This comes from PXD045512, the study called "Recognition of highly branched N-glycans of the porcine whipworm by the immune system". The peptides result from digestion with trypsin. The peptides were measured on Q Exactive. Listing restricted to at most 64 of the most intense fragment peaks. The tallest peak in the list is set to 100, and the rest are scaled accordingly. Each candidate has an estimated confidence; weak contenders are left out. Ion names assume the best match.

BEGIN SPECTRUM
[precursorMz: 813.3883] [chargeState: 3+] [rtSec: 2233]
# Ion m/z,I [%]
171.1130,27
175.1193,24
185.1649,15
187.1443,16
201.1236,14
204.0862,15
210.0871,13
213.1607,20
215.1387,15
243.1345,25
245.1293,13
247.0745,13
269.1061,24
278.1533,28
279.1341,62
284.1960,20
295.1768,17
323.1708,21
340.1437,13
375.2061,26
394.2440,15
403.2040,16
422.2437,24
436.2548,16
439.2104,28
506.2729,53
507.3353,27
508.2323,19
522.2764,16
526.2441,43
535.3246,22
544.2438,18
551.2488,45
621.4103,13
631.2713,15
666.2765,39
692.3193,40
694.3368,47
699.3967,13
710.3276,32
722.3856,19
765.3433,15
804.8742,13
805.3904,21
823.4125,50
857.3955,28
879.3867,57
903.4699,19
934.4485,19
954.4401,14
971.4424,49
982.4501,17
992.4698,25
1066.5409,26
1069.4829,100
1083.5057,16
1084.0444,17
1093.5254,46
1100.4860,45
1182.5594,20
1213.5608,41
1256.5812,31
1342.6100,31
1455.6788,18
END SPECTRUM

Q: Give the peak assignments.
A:
mz,ion
278.1533,y2+ +MK
551.2488,y5+ +GTD
666.2765,y6+ +D
765.3433,y7+ +V
879.3867,y8+ +N
992.4698,y9+ +I
1093.5254,y10+ +T
1256.5812,y11+ +Y
269.1061,b2+ +HM
340.1437,b3+ +A
439.2104,b4+ +V
526.2441,b5+ +S
710.3276,b7+ +PS
823.4125,b8+ +L
1069.4829,b10+ +MD
1182.5594,b11+ +I
508.2323,b5-H2O+
692.3193,b7-H2O+
403.2040,b8-H2O++
171.1130,AV internal
187.1443,TI-CO internal
201.1236,SL internal
215.1387,TI internal
245.1293,LM internal
247.0745,MD internal
544.2438,PSLMD internal

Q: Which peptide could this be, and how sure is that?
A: HMAVSPSLMDIYTINVDGTDMK [99%]

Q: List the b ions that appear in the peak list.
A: b2, b3, b4, b5, b7, b8, b10 and b11.